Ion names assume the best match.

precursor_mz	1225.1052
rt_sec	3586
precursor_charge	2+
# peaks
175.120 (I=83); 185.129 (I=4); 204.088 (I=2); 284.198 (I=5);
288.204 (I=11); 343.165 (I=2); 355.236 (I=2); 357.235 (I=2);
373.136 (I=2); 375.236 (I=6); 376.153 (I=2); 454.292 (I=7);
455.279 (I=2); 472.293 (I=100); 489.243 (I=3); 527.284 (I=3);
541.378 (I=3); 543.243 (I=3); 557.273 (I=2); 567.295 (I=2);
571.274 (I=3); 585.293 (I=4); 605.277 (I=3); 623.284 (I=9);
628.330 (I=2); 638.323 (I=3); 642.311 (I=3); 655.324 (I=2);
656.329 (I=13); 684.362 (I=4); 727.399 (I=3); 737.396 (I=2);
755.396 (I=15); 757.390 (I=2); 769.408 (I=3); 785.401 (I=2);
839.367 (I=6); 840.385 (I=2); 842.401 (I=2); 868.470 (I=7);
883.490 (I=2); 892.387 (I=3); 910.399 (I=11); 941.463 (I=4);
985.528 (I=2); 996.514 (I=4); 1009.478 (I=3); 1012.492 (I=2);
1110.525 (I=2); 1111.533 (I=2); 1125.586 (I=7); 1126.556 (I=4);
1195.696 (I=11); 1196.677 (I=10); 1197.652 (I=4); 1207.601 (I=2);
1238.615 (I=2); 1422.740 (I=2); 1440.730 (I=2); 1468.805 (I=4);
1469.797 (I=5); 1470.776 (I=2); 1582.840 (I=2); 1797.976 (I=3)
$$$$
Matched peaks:
m/z 175.120: y1 +R
m/z 288.204: y2 +L
m/z 375.236: y3 +S
m/z 472.293: y4 +P
m/z 623.284: y5 +C[Trioxidation]
m/z 839.367: y7 +SE
m/z 910.399: y8 +A
m/z 1110.525: y10 +TV
m/z 185.129: b2 +AI
m/z 284.198: b3 +V
m/z 355.236: b4 +A
m/z 527.284: b6 +GD
m/z 656.329: b7 +E
m/z 755.396: b8 +V
m/z 1125.586: b11 +IQE
m/z 1440.730: b14 +VDT
m/z 605.277: y5-H2O
m/z 892.387: y8-H2O
m/z 638.323: b7-H2O
m/z 628.330: a7
m/z 727.399: a8
m/z 343.165: VAGD internal
m/z 373.136: AGDE internal
m/z 1111.533: y10 iso1
Best hit: AIVAGDEVIQEVDTVASEC[Trioxidation]PSLR
Estimated confidence: 90%
Elemental formula: C101H169N27O41S | Calculated mass: 2448.1690 Da | Order not shown by the fragments: A1-I2, G5-D6, I9-E11, V12-D13, S17-E18

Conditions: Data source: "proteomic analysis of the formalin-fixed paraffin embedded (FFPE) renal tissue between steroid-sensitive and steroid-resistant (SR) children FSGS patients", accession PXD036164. The analysed material came from Homo sapiens. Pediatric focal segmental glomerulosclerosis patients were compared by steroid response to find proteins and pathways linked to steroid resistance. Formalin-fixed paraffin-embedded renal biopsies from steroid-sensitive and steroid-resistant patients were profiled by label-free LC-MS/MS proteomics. Sample details: material: kidney biopsy, formalin-fixed paraffin-embedded; clinical group: focal segmental glomerulosclerosis (children). The protease used was trypsin. The spectra come from Q Exactive HF, and fragmentation was by HCD.